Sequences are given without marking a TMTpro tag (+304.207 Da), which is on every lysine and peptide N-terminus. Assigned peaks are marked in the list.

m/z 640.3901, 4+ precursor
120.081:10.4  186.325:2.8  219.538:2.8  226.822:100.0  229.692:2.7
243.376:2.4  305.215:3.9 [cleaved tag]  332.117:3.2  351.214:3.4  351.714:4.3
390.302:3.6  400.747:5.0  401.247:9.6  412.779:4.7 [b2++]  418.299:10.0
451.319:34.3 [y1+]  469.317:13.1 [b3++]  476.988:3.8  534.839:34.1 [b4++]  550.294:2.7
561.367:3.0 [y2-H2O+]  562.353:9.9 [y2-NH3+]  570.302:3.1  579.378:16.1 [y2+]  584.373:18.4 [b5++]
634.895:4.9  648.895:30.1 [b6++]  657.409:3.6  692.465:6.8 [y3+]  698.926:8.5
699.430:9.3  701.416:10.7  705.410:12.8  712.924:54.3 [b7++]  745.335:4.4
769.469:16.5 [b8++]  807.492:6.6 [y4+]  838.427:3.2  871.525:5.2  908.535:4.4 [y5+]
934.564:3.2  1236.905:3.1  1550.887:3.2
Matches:
* SKLMVEQILTDLQK (0.99)
PTMs: only the fixed ones | Precursor error: -0.9 ppm | Backbone bonds with an ion: 12 of 13 | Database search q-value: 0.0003 | Residues the ladder does not order: S1-K2

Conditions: The digest was prepared with trypsin. The peptides were measured on Orbitrap Fusion Lumos.